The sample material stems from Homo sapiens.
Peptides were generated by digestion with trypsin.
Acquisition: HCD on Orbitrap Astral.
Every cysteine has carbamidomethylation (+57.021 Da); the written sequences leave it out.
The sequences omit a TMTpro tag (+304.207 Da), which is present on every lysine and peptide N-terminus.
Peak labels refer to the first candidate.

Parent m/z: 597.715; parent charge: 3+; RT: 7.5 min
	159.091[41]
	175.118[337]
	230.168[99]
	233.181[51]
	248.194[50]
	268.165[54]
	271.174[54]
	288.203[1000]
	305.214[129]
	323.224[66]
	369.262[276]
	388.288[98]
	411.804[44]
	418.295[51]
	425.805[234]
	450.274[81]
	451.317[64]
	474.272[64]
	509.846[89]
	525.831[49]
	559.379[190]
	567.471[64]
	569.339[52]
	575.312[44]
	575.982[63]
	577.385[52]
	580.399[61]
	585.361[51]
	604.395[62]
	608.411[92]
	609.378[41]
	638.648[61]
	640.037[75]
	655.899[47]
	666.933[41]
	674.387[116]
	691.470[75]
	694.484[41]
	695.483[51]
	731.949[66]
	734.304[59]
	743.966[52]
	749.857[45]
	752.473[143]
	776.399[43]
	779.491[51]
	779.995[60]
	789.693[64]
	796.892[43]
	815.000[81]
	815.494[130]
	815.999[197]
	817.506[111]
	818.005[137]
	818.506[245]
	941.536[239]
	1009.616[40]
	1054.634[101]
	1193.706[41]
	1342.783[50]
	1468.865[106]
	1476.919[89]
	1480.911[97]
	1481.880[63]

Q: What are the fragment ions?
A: 175.118: y1 | 288.203: y2 | 474.272: y4 | 575.312: y5 | 674.387: y6 | 941.536: y9 | 1054.634: y10 | 369.262: b1 2+ | 425.805: b2 2+ | 509.846: b4 2+ | 559.379: b5 2+ | 752.473: b9 2+ | 271.174: y2-NH3 | 743.966: b9-NH3 2+ | 268.165: int(PAV) | 305.214: intact tag

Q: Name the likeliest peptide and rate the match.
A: KLPAVVTADLR
Certainty: 0.99

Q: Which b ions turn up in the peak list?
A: b1, b2, b4, b5 and b9.

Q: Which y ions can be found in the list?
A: y1, y2, y4, y5, y6, y9 and y10.

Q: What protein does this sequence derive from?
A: Electron transfer flavoprotein subunit beta (ETFB, P38117), residues 176 to 186.